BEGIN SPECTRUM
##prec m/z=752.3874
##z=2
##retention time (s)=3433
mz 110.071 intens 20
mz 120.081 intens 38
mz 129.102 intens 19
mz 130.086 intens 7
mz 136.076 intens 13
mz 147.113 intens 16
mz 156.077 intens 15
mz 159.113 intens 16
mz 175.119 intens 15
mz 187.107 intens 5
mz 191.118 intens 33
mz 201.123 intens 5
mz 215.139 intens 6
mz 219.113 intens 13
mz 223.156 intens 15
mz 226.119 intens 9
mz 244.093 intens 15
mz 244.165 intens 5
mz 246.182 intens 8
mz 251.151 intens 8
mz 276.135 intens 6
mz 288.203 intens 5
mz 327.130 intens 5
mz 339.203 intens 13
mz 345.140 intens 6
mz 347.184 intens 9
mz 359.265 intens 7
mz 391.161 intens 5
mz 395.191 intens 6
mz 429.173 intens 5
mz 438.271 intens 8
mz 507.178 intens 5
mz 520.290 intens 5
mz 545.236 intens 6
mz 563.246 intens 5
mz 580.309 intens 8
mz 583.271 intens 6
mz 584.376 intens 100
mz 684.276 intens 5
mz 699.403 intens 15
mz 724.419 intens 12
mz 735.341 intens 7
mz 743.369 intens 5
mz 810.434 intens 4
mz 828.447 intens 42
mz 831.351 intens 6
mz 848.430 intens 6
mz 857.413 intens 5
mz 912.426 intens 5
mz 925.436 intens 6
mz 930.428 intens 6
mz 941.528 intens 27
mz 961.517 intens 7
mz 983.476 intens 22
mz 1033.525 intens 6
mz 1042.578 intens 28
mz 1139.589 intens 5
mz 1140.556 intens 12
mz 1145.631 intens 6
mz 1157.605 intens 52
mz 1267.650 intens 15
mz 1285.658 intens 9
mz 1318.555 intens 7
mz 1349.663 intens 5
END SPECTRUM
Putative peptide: AFQDTIEDPQIVK, probability 99%
PTMs: none
Calculated mass: 1502.7617 Da
Mass error: -0.9 ppm
Residues whose order the peaks leave open: A1-F2, P9-Q10
Assigned peaks: 584.376 (y5), 1157.605 (y10), 828.447 (y7), 120.081 (imm F), 191.118 (a2), 1042.578 (y9), 941.528 (y8), 129.102 (y1-H2O), 147.113 (y1), 1267.650 (y11-H2O), 244.093 (QD internal), 699.403 (y6), 219.113 (b2), 339.203 (PQI internal), 1285.658 (y11), 226.119 (PQ internal), 246.182 (y2), 438.271 (PQIV internal), 130.086 (y1-NH3), 359.265 (y3), 276.135 (FQ internal), 215.139 (TI internal), 345.140 (QDT internal), 545.236 (b5-H2O), 327.130 (QDT-H2O internal), 391.161 (FQD internal), 563.246 (b5), 1139.589 (y10-H2O), 810.434 (y7-H2O)

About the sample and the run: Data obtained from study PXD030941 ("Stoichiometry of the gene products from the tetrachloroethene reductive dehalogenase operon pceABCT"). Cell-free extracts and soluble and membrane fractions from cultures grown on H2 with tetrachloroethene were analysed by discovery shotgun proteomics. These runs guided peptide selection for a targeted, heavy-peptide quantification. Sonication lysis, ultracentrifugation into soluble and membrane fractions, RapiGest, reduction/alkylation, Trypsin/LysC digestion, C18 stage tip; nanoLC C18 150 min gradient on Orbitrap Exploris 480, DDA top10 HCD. enzyme=trypsin. Tandem mass spectra were obtained on Orbitrap Exploris 480.